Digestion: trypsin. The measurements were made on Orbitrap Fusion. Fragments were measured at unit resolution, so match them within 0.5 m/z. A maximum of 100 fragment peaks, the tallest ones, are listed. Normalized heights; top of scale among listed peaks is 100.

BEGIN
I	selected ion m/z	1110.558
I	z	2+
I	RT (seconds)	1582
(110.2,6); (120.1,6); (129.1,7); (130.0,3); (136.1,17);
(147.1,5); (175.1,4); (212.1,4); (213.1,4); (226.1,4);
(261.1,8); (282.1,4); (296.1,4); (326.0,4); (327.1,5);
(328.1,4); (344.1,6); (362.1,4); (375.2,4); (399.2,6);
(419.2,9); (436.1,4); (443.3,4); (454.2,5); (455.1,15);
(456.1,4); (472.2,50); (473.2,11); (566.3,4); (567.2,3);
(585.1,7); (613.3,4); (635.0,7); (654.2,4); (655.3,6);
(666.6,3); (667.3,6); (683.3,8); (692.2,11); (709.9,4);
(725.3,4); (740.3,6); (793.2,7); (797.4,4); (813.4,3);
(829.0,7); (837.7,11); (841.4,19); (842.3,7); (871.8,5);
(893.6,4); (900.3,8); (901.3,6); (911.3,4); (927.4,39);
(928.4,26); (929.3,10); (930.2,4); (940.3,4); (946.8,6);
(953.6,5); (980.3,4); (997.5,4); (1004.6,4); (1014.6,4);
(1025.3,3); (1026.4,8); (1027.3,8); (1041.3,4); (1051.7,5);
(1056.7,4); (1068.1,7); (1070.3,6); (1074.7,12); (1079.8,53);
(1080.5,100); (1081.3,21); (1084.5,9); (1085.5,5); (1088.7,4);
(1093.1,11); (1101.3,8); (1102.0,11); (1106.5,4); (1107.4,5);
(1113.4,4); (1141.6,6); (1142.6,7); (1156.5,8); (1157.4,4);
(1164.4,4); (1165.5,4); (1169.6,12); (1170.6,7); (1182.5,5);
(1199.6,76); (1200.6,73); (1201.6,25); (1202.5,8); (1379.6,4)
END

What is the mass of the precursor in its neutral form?
(m/z − 1.00728) × 2 = 2219.101 Da.

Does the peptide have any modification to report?
No.

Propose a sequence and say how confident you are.
LVDAFHGTPLQTFTGYPNNK (near certain, 99%)

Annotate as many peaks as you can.
147.1 y1 | 261.1 y2 | 375.2 y3 | 472.2 y4 | 692.2 y6 | 793.2 y7 | 940.3 y8 | 1169.6 y10 | 1379.6 y12 | 837.7 y15++ | 213.1 b2 | 399.2 b4 | 683.3 b6 | 740.3 b7 | 841.4 b8 | 1051.7 b10 | 129.1 y1-H2O | 454.2 y4-H2O | 455.1 y4-NH3 | 655.3 a6 | 813.4 a8 | 1101.3 precursor-H2O++ | 120.1 imm. F | 136.1 imm. Y | 456.1 y4-NH3 isotope | 473.2 y4 isotope | 842.3 b8 isotope | 1170.6 y10 isotope

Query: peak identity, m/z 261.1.
You are looking at y2 at m/z 261.1, which corresponds to the last 2 residues (NK), charge 1+.